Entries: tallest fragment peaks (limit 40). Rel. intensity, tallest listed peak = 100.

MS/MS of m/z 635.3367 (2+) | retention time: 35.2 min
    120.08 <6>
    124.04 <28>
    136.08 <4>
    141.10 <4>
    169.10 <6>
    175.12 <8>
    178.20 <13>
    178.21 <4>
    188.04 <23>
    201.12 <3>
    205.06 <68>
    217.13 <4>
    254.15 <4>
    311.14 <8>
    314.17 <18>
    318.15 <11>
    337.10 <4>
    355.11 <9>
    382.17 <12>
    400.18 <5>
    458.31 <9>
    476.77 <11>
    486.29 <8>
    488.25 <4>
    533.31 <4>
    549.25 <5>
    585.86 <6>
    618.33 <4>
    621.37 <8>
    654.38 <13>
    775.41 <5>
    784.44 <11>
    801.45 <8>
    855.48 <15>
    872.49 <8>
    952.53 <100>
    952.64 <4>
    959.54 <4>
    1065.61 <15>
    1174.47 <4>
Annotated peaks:
Y immonium: 136.08
internal PA-CO: 141.10
internal PA: 169.10
y_1+: 175.12
b_2+: 205.06
b_3-CH4SO+: 254.15
b_3+: 318.15
y_4+: 458.31
y_8++: 476.77
y_9++: 533.31
y_5+: 621.37
y_6+: 784.44
y_7+: 855.48
y_8+: 952.53
y_9+: 1065.61
Potential peptides:
- GM[Oxidation]LPAYYGILR: firm, 99%
Chemical formula: C59H92N14O15S
Calculated monoisotopic mass: 1268.6587 Da
Precursor mass error: +0.1 ppm
Intensity explained: 57%
Neutral mass: 1268.659 Da

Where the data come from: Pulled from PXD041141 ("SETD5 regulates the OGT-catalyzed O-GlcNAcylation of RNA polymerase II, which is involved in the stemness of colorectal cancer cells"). This one is from Homo sapiens. The study asks how SETD5 drives stemness of colorectal cancer cells and whether it mediates OGT-catalyzed O-GlcNAcylation of RNA polymerase II. For mass spectrometry, Flag-tagged SETD5 was expressed in HEK293T cells together with OGT under OGA inhibitor (Thiamet-G) treatment, immunoprecipitated, and gel-digested to map its O-GlcNAcylation sites. Digestion was done with trypsin. Instrument: Orbitrap Fusion Lumos; fragmentation: HCD.